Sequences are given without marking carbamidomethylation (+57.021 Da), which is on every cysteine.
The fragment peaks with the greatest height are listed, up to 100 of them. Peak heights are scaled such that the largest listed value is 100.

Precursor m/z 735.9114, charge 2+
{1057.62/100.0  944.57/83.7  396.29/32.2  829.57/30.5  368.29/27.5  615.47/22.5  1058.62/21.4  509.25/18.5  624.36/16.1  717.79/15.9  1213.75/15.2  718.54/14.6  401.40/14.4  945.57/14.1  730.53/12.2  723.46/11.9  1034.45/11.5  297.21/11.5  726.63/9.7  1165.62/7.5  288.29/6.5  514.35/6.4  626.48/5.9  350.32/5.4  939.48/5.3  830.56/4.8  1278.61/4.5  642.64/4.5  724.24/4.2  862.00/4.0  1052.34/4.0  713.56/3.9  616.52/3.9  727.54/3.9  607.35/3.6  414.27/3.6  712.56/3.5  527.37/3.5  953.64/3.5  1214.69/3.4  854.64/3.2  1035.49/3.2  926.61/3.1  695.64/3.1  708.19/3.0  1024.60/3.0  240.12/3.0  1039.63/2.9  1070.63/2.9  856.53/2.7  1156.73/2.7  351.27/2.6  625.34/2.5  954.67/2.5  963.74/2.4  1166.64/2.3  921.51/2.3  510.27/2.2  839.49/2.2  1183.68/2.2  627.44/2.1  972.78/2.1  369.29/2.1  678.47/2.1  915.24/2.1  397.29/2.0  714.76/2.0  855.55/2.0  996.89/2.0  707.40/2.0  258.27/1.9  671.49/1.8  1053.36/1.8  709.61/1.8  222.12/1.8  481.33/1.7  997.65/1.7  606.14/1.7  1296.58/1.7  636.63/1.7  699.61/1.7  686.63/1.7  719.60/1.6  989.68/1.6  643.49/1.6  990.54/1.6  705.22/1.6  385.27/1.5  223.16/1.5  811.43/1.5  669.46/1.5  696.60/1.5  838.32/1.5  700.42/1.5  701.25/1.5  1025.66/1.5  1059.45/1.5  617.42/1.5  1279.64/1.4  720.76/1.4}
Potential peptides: {"EQGVLDVDTLLLR": "99%"}
Modifications: none | Formula: C64H111N17O22 | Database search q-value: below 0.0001
Annotated peaks: y2 288.29; y3 401.40; y4 514.35; y5 615.47; y6 730.53; y7 829.57; y8 944.57; y9 1057.62; y10 1156.73; y11 1213.75; b4 414.27; b5 527.37; b8 856.53; b10 1070.63; b11 1183.68; y6-H2O 712.56; y8-H2O 926.61; y9-H2O 1039.63; b2-H2O 240.12; b3-H2O 297.21; b4-H2O 396.29; b5-H2O 509.25; b6-H2O 624.36; b7-H2O 723.46; b8-NH3 839.49; b9-H2O 939.48; b11-H2O 1165.62; y5 isotope 616.52; y7 isotope 830.56; y8 isotope 945.57; y9 isotope 1058.62; y11 isotope 1214.69

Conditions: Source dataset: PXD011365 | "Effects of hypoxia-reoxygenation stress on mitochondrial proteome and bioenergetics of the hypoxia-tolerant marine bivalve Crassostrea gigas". The specimen is from Magallana gigas. Digestion protease: trypsin. Precursors were fragmented using CID. Fragment masses are of low resolution, good to about 0.5 m/z.